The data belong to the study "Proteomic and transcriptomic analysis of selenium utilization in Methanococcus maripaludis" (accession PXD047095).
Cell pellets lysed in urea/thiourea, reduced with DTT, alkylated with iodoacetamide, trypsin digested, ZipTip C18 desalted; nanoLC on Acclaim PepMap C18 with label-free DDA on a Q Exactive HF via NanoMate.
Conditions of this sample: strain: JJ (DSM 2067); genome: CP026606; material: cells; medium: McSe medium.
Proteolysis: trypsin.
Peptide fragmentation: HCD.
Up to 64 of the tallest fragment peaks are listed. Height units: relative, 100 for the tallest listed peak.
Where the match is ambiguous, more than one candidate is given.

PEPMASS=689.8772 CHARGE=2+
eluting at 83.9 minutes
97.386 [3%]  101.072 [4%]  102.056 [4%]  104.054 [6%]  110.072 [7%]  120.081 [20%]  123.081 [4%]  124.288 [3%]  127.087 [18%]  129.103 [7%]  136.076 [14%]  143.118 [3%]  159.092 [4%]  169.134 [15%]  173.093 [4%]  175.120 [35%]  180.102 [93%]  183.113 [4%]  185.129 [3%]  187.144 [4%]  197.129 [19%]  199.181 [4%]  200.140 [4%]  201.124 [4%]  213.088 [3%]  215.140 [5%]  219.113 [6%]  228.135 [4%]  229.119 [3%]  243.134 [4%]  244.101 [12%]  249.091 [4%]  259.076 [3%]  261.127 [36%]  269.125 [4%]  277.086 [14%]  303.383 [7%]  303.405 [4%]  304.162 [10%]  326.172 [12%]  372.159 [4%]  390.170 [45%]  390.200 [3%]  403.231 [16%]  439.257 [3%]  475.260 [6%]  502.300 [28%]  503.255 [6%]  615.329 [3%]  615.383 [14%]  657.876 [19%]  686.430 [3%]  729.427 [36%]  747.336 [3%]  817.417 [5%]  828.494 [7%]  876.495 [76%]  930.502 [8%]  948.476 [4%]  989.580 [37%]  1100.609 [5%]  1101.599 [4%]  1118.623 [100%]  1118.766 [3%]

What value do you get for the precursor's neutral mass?
With 1.00728 as the proton mass, (m/z − 1.00728) × 2 = 1377.740 Da.

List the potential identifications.
LM(ox)ELFNIVVER
ID confidence: very strong, 99%
Other candidates: none

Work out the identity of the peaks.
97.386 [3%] [unassigned]  101.072 [4%] [unassigned]  102.056 [4%] [imm E]  104.054 [6%] [imm M]  110.072 [7%] [unassigned]  120.081 [20%] [imm F]  123.081 [4%] [unassigned]  124.288 [3%] [unassigned]  127.087 [18%] [unassigned]  129.103 [7%] [unassigned]  136.076 [14%] [unassigned]  143.118 [3%] [unassigned]  159.092 [4%] [unassigned]  169.134 [15%] [unassigned]  173.093 [4%] [unassigned]  175.120 [35%] [y1]  180.102 [93%] [unassigned]  183.113 [4%] [unassigned]  185.129 [3%] [unassigned]  187.144 [4%] [unassigned]  197.129 [19%] [b2-CH4SO]  199.181 [4%] [unassigned]  200.140 [4%] [int. NI-CO]  201.124 [4%] [int. VE-CO]  213.088 [3%] [unassigned]  215.140 [5%] [int. EL-CO]  219.113 [6%] [unassigned]  228.135 [4%] [int. NI]  229.119 [3%] [int. VE]  243.134 [4%] [int. EL]  244.101 [12%] [unassigned]  249.091 [4%] [int. M(ox)E-CO]  259.076 [3%] [int. M(ox)E-H2O]  261.127 [36%] [b2]  269.125 [4%] [unassigned]  277.086 [14%] [int. M(ox)E]  303.383 [7%] [unassigned]  303.405 [4%] [unassigned]  304.162 [10%] [y2]  326.172 [12%] [b3-CH4SO]  372.159 [4%] [b3-H2O]  390.170 [45%] [b3]  390.200 [3%] [unassigned]  403.231 [16%] [y3]  439.257 [3%] [b4-CH4SO]  475.260 [6%] [a4]  502.300 [28%] [y4]  503.255 [6%] [b4]  615.329 [3%] [unassigned]  615.383 [14%] [y5]  657.876 [19%] [p-CH4SO++]  686.430 [3%] [unassigned]  729.427 [36%] [y6]  747.336 [3%] [b6-NH3]  817.417 [5%] [unassigned]  828.494 [7%] [unassigned]  876.495 [76%] [y7]  930.502 [8%] [unassigned]  948.476 [4%] [unassigned]  989.580 [37%] [y8]  1100.609 [5%] [y9-H2O]  1101.599 [4%] [y9-NH3]  1118.623 [100%] [y9]  1118.766 [3%] [unassigned]